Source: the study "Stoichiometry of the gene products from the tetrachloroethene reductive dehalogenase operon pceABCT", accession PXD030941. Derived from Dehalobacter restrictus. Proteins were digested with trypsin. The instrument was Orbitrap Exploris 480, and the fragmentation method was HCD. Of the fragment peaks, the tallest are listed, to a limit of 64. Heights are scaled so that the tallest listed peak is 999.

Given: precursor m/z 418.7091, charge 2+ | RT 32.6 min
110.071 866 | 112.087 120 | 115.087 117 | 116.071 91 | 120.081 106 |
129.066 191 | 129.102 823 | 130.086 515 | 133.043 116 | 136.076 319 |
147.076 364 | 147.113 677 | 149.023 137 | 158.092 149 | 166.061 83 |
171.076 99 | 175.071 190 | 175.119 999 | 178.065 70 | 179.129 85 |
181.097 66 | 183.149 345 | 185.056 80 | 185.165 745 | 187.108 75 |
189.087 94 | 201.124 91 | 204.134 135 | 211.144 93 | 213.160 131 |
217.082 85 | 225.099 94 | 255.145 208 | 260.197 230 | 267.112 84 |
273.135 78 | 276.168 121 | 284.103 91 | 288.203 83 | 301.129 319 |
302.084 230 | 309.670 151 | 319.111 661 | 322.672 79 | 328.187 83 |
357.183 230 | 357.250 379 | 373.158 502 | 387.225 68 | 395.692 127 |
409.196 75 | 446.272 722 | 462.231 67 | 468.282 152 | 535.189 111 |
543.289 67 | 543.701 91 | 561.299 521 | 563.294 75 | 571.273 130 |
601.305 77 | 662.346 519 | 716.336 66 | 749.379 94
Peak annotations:
m/z 112.087: R-NH3 immonium
m/z 147.076: a2
m/z 158.092: y1-NH3
m/z 175.071: b2
m/z 175.119: y1
m/z 276.168: y2
m/z 322.672: y6-H2O++
m/z 446.272: y4
m/z 543.289: y5-H2O
m/z 561.299: y5
m/z 662.346: y6
m/z 749.379: y7
Candidate sequences:
  SSTDGLTR - 0.99
Mods: none
Elemental formula: C32H57N11O15
Theoretical neutral mass: 835.4036 Da
Bonds covered: 6 of 7
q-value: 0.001
Protein match: ATP synthase subunit beta (atpD, A0A857DMA9)
Neutral mass: 835.404 Da
Specificity: one end was not made by the enzyme
Residues the ladder does not order: G5-L6